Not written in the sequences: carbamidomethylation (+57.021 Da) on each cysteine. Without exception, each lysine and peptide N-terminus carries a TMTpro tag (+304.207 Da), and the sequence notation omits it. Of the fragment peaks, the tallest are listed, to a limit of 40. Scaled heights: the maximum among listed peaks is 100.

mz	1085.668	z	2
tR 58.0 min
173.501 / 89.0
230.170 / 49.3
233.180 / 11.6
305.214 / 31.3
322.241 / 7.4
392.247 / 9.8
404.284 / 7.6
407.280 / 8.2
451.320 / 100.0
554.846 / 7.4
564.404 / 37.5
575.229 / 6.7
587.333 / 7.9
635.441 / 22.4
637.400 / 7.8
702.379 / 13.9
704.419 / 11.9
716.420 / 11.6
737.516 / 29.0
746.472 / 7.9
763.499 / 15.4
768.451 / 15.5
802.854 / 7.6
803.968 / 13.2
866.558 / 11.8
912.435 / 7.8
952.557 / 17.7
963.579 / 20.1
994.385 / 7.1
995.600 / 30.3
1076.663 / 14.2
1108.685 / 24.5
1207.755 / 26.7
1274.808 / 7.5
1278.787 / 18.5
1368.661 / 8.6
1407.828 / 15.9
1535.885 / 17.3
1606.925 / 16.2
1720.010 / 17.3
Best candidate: KEELVAEQAIK
Certainty: strong, 85%
Also possible: KEELVAEQALK - very weak, 15%
Mods: only the fixed ones
Chemical formula: C79[13C]21H171N17[15N]6O28
Theoretical neutral mass: 2169.3191 Da
Share of listed intensity explained: 63%
Precursor neutral mass: 2169.321 Da
Peak labels, taking the likeliest candidate:
173.501 / 89.0 ?
230.170 / 49.3 ?
233.180 / 11.6 ?
305.214 / 31.3 cleaved tag
322.241 / 7.4 ?
392.247 / 9.8 ?
404.284 / 7.6 ?
407.280 / 8.2 ?
451.320 / 100.0 y(1)
554.846 / 7.4 ?
564.404 / 37.5 y(2)
575.229 / 6.7 ?
587.333 / 7.9 ?
635.441 / 22.4 y(3)
637.400 / 7.8 ?
702.379 / 13.9 ?
704.419 / 11.9 b(7)^2
716.420 / 11.6 ?
737.516 / 29.0 b(1)
746.472 / 7.9 y(4)-NH3
763.499 / 15.4 y(4)
768.451 / 15.5 b(8)^2
802.854 / 7.6 ?
803.968 / 13.2 b(9)^2
866.558 / 11.8 b(2)
912.435 / 7.8 ?
952.557 / 17.7 ?
963.579 / 20.1 y(6)
994.385 / 7.1 ?
995.600 / 30.3 b(3)
1076.663 / 14.2 parent-H2O^2
1108.685 / 24.5 b(4)
1207.755 / 26.7 b(5)
1274.808 / 7.5 ?
1278.787 / 18.5 b(6)
1368.661 / 8.6 ?
1407.828 / 15.9 b(7)
1535.885 / 17.3 b(8)
1606.925 / 16.2 b(9)
1720.010 / 17.3 b(10)

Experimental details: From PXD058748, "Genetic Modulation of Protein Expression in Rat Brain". Species: Rattus norvegicus. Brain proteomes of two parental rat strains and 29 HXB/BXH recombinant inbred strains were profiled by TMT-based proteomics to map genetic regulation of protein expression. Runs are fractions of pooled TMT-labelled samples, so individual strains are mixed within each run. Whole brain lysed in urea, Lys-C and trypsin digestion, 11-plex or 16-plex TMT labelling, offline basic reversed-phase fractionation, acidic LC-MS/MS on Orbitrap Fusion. Sample details: material: whole brain. Protease used: trypsin. Mass spectrometer Orbitrap Fusion, fragmentation HCD.